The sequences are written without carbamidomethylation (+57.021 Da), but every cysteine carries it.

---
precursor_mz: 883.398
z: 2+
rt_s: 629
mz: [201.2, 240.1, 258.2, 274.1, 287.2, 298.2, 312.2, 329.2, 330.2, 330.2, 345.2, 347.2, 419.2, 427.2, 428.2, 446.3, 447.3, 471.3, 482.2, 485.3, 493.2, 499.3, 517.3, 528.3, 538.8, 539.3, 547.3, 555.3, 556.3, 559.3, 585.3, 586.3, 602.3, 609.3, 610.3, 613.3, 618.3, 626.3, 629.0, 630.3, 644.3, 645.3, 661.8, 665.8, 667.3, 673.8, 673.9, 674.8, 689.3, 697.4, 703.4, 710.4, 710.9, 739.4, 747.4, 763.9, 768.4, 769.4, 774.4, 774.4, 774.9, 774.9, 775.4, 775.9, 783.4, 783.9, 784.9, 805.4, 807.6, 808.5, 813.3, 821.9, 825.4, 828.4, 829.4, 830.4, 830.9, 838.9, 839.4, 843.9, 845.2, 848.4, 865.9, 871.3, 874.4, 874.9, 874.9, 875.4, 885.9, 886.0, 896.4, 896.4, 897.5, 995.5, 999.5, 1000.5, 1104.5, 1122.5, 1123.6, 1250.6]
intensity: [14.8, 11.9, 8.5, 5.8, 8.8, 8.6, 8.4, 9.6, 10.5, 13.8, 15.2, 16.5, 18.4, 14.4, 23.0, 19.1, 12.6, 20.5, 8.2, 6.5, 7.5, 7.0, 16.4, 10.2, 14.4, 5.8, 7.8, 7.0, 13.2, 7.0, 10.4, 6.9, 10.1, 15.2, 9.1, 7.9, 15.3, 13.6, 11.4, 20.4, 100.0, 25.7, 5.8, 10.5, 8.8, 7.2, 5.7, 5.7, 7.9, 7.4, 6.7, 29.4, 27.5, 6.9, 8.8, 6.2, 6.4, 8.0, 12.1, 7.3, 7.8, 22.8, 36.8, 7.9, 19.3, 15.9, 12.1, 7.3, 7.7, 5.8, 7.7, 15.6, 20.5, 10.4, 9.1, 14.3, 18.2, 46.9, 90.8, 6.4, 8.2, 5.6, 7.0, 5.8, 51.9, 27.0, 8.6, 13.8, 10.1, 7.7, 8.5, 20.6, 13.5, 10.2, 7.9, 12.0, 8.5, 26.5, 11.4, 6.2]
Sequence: ASGETAIHEPEPEAEQA (confidence 99%)
Chemical formula: C73H112N20O31
Theoretical neutral mass: 1764.7802 Da
Intensity explained: 36%
Backbone bonds with an ion: 9 of 16
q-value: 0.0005
Source protein: 30 kDa heat shock protein (HSP30, P25619)
Species: Saccharomyces cerevisiae
Residues the ladder does not order: A1-E4, P10-E11, E13-A14, E15-A17
What each peak is: 347.2: y3 | 547.3: y5 | 644.3: y6 | 999.5: y9 | 345.2: b4 | 446.3: b5 | 517.3: b6 | 630.3: b7 | 896.4: b9 | 1122.5: b11 | 201.2: y2-NH3 | 329.2: y3-H2O | 330.2: y3-NH3 | 626.3: y6-H2O | 428.2: b5-H2O | 499.3: b6-H2O | 613.3: b7-NH3 | 1104.5: b11-H2O | 602.3: a7 | 739.4: a8 | 838.9: b16++ or y16-H2O++ | 874.4: precursor-H2O++ | 645.3: y6 M+1 | 897.5: b9 M+1 | 1123.6: b11 M+1

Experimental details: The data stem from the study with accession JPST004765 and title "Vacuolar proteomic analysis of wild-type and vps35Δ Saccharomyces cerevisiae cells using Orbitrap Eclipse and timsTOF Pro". Organism: Saccharomyces cerevisiae. Conditions of this sample: strain: BY4741; material: isolated vacuoles; genotype: vps35 deletion; time: stationary phase. Proteins were digested with trypsin. Expect fragment mass errors of up to 0.5 m/z.